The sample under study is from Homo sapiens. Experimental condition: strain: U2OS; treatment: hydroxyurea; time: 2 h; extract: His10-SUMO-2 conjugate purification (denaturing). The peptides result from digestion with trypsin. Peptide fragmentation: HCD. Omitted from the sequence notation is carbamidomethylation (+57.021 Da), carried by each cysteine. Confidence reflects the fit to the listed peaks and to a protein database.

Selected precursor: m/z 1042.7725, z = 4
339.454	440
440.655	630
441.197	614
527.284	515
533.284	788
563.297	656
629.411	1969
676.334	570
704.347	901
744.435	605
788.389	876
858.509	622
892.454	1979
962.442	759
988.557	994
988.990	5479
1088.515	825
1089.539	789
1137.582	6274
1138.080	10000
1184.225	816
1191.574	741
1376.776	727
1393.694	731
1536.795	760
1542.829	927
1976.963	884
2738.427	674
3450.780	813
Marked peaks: y5 629.411 | y6 744.435 | y8 988.557 | y12 1376.776 | y13 1536.795 | y17 1976.963 | y17²⁺ 988.990 | y20²⁺ 1137.582 | b7 704.347 | b11-H2O 1088.515 | internal PDID 441.197 | y20²⁺ isotope 1138.080
Matches: {"AFGSPMIDLSSPVGGSYNLPSLPDIDCSSTIMLDNIVRK at M+1": 0.60}
Measured neutral mass: 4167.061 Da (M+1 peak)